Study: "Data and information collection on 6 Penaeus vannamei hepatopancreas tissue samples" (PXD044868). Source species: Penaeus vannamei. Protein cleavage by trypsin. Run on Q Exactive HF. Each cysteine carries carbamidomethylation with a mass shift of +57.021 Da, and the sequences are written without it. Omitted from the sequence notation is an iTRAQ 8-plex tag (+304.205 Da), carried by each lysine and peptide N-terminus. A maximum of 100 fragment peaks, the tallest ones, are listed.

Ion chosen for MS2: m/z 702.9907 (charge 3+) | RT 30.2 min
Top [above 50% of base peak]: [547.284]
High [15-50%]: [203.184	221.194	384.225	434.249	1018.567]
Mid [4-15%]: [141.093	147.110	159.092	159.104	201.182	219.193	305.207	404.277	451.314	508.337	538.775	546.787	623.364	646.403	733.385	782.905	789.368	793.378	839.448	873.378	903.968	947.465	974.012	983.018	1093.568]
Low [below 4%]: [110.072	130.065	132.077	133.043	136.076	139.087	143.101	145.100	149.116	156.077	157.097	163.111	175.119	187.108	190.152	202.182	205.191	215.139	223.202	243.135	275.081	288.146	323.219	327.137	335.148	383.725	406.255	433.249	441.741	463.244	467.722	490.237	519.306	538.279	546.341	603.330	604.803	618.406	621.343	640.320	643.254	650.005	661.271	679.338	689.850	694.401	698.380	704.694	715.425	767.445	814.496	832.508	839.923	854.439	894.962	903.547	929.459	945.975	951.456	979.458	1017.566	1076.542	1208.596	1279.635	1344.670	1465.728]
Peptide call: VDCNWCNCAN[Deamidated]GK
Estimated probability: 0.90
PTMs: deamidation on N10
Elemental formula: C72[13C]14H135N25[15N]2O28S3
Theoretical neutral mass: 2105.9542 Da
Cleavages seen: 10 of 11
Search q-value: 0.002
Measured neutral mass: 2105.950 Da
Residues the ladder does not order: C6-N7
Fragment annotation: 451.314 is y1, 508.337 is y2, 623.364 is y3, 694.401 is y4, 854.439 is y5, 404.277 is b1, 519.306 is b2, 679.338 is b3, 793.378 is b4, 979.458 is b5, 951.456 is a5, 133.043 is Imm-C(cam), 159.092 is Imm-W